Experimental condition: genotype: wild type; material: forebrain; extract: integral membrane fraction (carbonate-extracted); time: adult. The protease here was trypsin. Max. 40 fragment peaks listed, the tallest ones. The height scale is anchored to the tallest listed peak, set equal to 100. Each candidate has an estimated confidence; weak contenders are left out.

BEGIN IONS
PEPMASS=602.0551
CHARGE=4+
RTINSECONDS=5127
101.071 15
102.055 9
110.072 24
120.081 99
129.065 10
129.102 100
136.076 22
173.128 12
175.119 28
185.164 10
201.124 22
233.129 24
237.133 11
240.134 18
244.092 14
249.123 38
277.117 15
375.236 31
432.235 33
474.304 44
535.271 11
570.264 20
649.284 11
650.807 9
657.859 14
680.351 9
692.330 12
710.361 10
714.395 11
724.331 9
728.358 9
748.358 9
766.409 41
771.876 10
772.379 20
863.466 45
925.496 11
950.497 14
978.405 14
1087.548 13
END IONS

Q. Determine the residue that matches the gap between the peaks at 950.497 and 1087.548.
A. Delta = 137.051; match: histidine (H) (residue mass 137.059).

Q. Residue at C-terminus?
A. Arginine, R.

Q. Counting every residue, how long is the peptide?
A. Number of residues: 20.

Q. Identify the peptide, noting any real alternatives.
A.
#1 FEKEDVDDIKVHSPYEVSIR, probability 99%

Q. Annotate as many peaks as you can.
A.
- E immonium, 102.055
- H immonium, 110.072
- F immonium, 120.081
- Y immonium, 136.076
- internal-SI-CO, 173.128
- y1, 175.119
- internal-SI, 201.124
- internal-VH, 237.133
- a2, 249.123
- b2, 277.117
- y3, 375.236
- y7²⁺, 432.235
- y4, 474.304
- y9-H2O²⁺, 535.271
- b5, 649.284
- y11²⁺, 657.859
- y18³⁺, 710.361
- y12²⁺, 714.395
- b12²⁺, 728.358
- b6, 748.358
- y6, 766.409
- b13²⁺, 771.876
- y7, 863.466
- y8, 950.497
- b8, 978.405
- y9, 1087.548